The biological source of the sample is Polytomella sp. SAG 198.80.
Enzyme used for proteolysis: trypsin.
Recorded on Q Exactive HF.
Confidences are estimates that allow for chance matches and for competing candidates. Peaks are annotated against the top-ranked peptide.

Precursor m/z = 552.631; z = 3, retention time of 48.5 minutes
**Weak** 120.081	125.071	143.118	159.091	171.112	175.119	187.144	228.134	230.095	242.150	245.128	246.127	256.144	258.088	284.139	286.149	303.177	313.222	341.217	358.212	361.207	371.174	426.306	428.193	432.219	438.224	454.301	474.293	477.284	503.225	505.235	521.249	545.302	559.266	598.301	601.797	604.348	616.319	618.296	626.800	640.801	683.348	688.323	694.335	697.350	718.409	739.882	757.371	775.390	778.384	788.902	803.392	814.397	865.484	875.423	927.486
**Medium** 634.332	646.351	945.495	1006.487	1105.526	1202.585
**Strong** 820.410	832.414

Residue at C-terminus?
R = arginine.

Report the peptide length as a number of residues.
Residue count: 15.

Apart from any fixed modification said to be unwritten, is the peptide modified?
Yes, this peptide has carbamidomethylation on C7.

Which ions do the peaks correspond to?
175.119 = y1 | 303.177 = y2 | 432.219 = y3 | 545.302 = y4 | 646.351 = y5 | 775.390 = y6 | 832.414 = y7 | 945.495 = y8 | 1105.526 = y9 | 1202.585 = y10 | 601.797 = y10++ | 171.112 = b2 | 228.134 = b3 | 341.217 = b4 | 454.301 = b5 | 286.149 = y2-NH3 | 814.397 = y7-H2O | 927.486 = y8-H2O | 143.118 = a2 | 313.222 = a4 | 426.306 = a5 | 230.095 = int(PC(+57.02)-CO) | 258.088 = int(PC(+57.02)) | 371.174 = int(IPC(+57.02)) | 428.193 = int(PC(+57.02)IG)

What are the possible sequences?
GLGIIPC(+57.02)IGETLEQR (0.99)

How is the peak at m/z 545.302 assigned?
Identity of m/z 545.302: y4 - the last 4 residues (LEQR), charge 1+.

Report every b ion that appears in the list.
b2, b3, b4 and b5.

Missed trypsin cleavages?
Missed sites: 0.